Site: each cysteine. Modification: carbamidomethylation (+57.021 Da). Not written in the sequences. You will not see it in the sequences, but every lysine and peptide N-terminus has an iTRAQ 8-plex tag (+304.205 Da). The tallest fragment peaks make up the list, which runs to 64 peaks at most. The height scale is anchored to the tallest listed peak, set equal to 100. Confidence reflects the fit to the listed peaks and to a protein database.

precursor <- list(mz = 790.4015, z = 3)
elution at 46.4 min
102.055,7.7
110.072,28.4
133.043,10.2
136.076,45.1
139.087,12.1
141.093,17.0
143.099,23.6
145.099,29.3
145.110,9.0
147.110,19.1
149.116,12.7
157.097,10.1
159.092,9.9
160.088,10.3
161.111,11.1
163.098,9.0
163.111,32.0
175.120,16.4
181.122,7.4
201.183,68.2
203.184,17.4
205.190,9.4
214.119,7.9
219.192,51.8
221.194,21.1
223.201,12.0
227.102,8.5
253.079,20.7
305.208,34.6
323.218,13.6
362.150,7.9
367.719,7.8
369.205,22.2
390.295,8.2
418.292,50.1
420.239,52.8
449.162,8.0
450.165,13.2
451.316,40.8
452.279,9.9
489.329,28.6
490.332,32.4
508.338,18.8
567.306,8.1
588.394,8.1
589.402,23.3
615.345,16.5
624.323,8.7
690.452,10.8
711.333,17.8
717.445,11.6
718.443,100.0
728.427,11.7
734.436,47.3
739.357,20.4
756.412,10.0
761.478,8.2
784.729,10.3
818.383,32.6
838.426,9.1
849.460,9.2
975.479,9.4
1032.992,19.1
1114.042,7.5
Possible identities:
  DFGDVNSFVNVDPEGK and a sodium ion in place of a proton (+21.982 Da), position not fixed by the fragments [very likely]
Explained peaks: 102.055 -> imm E; 367.719 -> y(4) 2+; 420.239 -> b(1); 451.316 -> y(1); 490.332 -> y(2)-H2O; 508.338 -> y(2); 567.306 -> b(2); 624.323 -> b(3); 734.436 -> y(4); 739.357 -> b(4); 784.729 -> precursor-NH3 3+; 838.426 -> b(5); 975.479 -> y(15) 2+

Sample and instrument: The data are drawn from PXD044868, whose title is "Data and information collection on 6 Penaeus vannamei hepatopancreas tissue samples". Sample from Penaeus vannamei. Conditions of this sample: material: hepatopancreas; treatment: white spot syndrome virus infection; time: 12 h post infection. The peptides result from digestion with trypsin. Recorded on Q Exactive HF.